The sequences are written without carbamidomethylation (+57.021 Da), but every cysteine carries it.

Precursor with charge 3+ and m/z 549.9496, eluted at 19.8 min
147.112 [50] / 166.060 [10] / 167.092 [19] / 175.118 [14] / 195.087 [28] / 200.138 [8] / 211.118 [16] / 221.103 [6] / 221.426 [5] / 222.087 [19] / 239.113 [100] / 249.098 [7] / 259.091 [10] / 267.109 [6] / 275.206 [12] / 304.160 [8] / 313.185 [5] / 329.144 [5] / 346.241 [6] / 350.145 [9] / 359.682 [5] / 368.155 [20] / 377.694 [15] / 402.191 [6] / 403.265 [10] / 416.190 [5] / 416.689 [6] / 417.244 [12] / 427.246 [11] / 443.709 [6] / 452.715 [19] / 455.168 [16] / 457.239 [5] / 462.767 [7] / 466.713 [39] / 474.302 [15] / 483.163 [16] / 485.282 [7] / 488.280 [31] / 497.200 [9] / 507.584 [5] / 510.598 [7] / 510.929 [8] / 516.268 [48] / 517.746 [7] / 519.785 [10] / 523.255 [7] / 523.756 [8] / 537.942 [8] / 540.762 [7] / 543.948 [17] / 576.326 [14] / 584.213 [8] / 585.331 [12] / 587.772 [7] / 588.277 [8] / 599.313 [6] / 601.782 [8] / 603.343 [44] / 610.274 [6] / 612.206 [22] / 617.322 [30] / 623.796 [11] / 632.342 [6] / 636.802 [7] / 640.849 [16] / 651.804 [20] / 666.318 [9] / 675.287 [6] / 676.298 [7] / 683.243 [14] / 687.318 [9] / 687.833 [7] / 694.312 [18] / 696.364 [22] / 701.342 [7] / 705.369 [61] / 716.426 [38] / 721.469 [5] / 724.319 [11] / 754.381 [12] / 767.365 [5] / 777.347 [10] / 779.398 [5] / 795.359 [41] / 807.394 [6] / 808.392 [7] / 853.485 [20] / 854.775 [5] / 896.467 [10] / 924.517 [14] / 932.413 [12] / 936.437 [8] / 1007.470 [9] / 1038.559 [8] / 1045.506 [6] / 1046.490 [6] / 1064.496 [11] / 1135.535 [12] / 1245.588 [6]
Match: THEELNAHIEAGAKK
Confidence: confident
Lower-ranked matches: none in contention
Molecular formula: C70H114N22O24; Monoisotopic mass: 1646.8376 Da; Precursor error: -6.5 ppm; Intensity explained: 60%; Protein: Glyceraldehyde-3-phosphate dehydrogenase, type I (Fjoh_0228, A5FNG0); Location: 102-116; Measured neutral mass: 1646.827 Da; Order not fixed by the main ion series: none
Fragment matches: 147.112 [y_1]; 275.206 [y_2]; 346.241 [y_3]; 403.265 [y_4]; 474.302 [y_5]; 603.343 [y_6]; 716.426 [y_7]; 853.485 [y_8]; 427.246 [y_8²⁺]; 924.517 [y_9]; 462.767 [y_9²⁺]; 1038.559 [y_10]; 519.785 [y_10²⁺]; 576.326 [y_11²⁺]; 640.849 [y_12²⁺]; 705.369 [y_13²⁺]; 516.268 [y_14³⁺]; 239.113 [b_2]; 368.155 [b_3]; 497.200 [b_4]; 249.098 [b_4²⁺]; 610.274 [b_5]; 724.319 [b_6]; 795.359 [b_7]; 932.413 [b_8]; 466.713 [b_8²⁺]; 1045.506 [b_9]; 523.255 [b_9²⁺]; 587.772 [b_10²⁺]; 1245.588 [b_11]; 651.804 [b_12²⁺]; 687.318 [b_13²⁺]; 585.331 [y_6-H2O]; 632.342 [y_12-NH3²⁺]; 696.364 [y_13-H2O²⁺]; 221.103 [b_2-H2O]; 350.145 [b_3-H2O]; 777.347 [b_7-H2O]; 211.118 [a_2]; 767.365 [a_7]; 543.948 [precursor-H2O³⁺]; 200.138 [internal-AK]; 259.091 [internal-EE]; 267.109 [internal-HE]; 329.144 [internal-EAGA]; 523.756 [b_9²⁺ iso1]; 588.277 [b_10²⁺ iso1]

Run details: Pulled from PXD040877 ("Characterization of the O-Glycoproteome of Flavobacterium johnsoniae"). Sample species: Flavobacterium johnsoniae UW101. Experimental condition: strain: UW101; material: soluble fraction; extract: SDS-PAGE gel bands, trypsin digest. Digestion protease: trypsin. The measurements were made on Orbitrap Fusion Lumos.